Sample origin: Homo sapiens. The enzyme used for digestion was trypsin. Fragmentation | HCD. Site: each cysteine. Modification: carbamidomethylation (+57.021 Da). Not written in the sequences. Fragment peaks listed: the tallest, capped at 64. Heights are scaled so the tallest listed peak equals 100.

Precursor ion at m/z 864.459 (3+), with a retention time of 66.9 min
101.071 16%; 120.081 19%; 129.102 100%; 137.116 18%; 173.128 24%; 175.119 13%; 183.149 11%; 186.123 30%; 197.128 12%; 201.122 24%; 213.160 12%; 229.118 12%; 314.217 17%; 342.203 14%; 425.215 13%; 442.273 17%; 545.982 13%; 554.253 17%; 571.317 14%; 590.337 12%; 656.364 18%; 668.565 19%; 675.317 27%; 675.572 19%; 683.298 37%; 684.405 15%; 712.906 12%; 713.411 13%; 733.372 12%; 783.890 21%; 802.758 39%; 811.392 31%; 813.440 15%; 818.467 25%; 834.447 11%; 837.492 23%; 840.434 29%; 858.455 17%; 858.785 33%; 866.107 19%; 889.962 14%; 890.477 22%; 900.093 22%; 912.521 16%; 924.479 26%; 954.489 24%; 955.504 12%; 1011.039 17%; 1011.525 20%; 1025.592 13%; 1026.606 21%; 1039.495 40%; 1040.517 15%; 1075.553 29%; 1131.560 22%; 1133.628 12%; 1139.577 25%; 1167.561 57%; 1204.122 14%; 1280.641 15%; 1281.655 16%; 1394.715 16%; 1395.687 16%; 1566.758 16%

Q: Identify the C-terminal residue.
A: That is arginine (R).

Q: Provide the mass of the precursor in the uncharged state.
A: That works out to 2590.355 Da: (m/z − 1.00728) × 3.

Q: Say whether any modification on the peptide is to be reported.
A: No, nothing to report.

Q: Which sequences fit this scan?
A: GKKQELEVLTANIQDLKEEYSR - 0.99

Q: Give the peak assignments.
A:
imm(Q): 101.071
y1: 175.119
b2: 186.123
int EV-CO: 201.122
int VL: 213.160
int EV: 229.118
b3: 314.217
int LEV: 342.203
y3: 425.215
b4: 442.273
y4: 554.253
b5: 571.317
b11-H2O++: 590.337
b12++: 656.364
y5: 683.298
b6: 684.405
b13++: 712.906
b13++ 13C: 713.411
y12++: 733.372
y13++: 783.890
y20+++: 802.758
y6: 811.392
b7: 813.440
b15++: 834.447
y14++: 840.434
parent-H2O+++: 858.455
parent-NH3+++: 858.785
y15++: 889.962
b8: 912.521
y7: 924.479
y16++: 954.489
y17++: 1011.039
b9: 1025.592
y8: 1039.495
y18++: 1075.553
y19++: 1139.577
y9: 1167.561
y10: 1280.641
y10 13C: 1281.655
y13: 1566.758